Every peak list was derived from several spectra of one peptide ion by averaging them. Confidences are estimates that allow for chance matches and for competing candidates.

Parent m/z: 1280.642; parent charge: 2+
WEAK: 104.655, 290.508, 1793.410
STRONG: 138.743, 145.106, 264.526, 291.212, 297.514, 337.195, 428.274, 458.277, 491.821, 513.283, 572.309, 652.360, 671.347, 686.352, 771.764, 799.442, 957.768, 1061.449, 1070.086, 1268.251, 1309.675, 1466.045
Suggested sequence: (itraq4)-IAENNINQLNNS(ph)NLLNEHK(itraq4)
Confidence: good
Modified residues: an iTRAQ 4-plex tag on the N-terminus, phosphorylation on S12 and an iTRAQ 4-plex tag on K19 | Formula: C99[13C]6H175N32[15N]2O38P | Matched intensity: 54% | Order taken from the database: I1-E3, N7-L15, N16-E17
Ions assigned:
  145.106 tag ion
  291.212 y1
  428.274 y2
  458.277 b3
  572.309 b4
  671.347 y4
  686.352 b5
  799.442 b6

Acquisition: In terms of species, the sample is from Plasmodium falciparum. Fragmented by HCD.